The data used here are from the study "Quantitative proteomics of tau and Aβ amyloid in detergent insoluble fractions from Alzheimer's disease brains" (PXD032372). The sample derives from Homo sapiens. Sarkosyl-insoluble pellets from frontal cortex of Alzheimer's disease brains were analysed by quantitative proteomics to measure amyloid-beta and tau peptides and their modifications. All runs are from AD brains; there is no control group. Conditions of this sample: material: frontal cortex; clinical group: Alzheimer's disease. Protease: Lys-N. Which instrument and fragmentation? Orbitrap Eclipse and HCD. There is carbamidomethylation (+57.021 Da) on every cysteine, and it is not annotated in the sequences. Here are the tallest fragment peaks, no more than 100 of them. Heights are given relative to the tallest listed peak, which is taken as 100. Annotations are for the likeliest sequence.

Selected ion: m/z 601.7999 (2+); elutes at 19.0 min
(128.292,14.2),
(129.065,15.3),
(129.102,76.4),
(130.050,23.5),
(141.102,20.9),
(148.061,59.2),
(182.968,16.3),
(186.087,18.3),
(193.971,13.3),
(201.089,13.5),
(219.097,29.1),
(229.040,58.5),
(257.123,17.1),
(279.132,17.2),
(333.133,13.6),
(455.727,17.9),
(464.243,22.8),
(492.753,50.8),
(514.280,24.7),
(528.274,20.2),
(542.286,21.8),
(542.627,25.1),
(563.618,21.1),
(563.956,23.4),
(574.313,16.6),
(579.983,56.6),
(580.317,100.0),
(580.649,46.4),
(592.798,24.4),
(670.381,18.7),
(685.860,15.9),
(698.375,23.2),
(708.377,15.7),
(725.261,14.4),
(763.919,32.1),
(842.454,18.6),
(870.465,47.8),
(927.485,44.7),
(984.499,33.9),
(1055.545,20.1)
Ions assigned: 148.06 y1 +E; 219.10 y2 +A; 698.38 b7; 870.47 b9 +TA; 927.49 b10 +G; 464.24 b10 2+; 984.50 b11 +G; 492.75 b11 2+; 1055.55 b12 +A; 528.27 b12 2+; 130.05 y1-H2O; 201.09 y2-H2O; 455.73 b10-NH3 2+; 670.38 a7; 592.80 prec-H2O 2+; 186.09 AGG internal; 257.12 AGGA internal
ID: KRMGPGATAGGAE [0.90]
Modifications: none; Formula: C48H83N17O17S; Precursor mass error: -1.8 ppm; Matched intensity: 42%; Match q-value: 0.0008; Protein match: Ras-related protein Rab-1A (RAB1A, P62820); Organism: Homo sapiens; Measured neutral mass: 1201.585 Da